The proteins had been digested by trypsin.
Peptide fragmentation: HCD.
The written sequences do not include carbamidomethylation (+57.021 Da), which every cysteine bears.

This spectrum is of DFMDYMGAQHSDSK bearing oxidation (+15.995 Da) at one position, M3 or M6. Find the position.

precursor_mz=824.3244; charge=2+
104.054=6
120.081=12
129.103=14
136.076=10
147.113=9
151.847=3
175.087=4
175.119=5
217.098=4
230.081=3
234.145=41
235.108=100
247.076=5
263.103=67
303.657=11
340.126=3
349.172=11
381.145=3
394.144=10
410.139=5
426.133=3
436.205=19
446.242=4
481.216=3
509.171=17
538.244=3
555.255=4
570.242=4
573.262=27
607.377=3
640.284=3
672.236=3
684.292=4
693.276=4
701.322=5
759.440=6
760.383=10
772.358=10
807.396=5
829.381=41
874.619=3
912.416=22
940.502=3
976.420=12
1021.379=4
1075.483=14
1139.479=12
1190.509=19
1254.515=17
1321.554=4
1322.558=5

Placement on M6 fits b4 at 509.171, y10 at 1139.479 and y11 at 1254.515; placement on M3 does not. Site assignment: M6 (DFMDYM[+15.9949]GAQHSDSK).

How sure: secure
Marked peaks:
147.113	y1
234.145	y2
349.172	y3
436.205	y4
573.262	y5
701.322	y6
772.358	y7
829.381	y8
976.420	y9
1139.479	y10
570.242	y10^2
1254.515	y11
693.276	y12^2
263.103	b2
394.144	b3
509.171	b4
672.236	b5
129.103	y1-18
555.255	y5-18
684.292	y6-17
912.416	y9-64
1075.483	y10-64
538.244	y10-64^2
1190.509	y11-64
1321.554	y12-64
235.108	a2
247.076	int MD
340.126	int HSD
410.139	int MDY
426.133	int DYM[+15.9949]
104.054	imm. M
120.081	imm. F
136.076	imm. Y
1322.558	y12-64 isotope